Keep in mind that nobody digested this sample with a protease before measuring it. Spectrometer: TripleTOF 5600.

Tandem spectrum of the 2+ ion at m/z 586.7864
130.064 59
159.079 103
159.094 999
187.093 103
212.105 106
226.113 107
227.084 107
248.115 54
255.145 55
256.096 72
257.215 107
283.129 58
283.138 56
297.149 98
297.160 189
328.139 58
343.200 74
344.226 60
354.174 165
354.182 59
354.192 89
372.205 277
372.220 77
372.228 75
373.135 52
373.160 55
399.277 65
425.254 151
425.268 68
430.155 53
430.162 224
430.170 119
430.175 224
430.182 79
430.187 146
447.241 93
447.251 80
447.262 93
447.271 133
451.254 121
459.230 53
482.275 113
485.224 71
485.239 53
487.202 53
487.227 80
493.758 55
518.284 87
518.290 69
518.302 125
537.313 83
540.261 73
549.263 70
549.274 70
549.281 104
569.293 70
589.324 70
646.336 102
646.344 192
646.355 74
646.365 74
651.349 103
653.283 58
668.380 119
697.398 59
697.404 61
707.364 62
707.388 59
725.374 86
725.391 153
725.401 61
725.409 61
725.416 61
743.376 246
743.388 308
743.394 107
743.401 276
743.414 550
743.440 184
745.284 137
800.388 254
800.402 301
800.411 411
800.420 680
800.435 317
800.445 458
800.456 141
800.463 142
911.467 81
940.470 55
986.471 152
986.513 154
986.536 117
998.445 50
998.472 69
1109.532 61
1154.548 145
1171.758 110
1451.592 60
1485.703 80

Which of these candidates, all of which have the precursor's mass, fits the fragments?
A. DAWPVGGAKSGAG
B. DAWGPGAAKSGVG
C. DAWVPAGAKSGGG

Answer: B

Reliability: 99%
Interpreted peaks: 159.08 is a(2), 159.09 is immonium W, 212.11 is internal-GPG, 283.14 is internal-GPGA, 297.16 is internal-PGAA, 372.21 is y(9)++, 372.22 is internal-KSGV, 373.16 is b(3), 425.25 is internal-PGAAK, 430.17 is b(4), 447.25 is y(5), 485.24 is y(11)-NH3++, 493.76 is y(11)++, 518.29 is y(6), 540.26 is b(12)-H2O++, 549.27 is b(12)++, 589.32 is y(7), 646.36 is y(8), 725.39 is y(9)-H2O, 743.40 is y(9), 800.42 is y(10), 986.51 is y(11), 998.47 is b(11)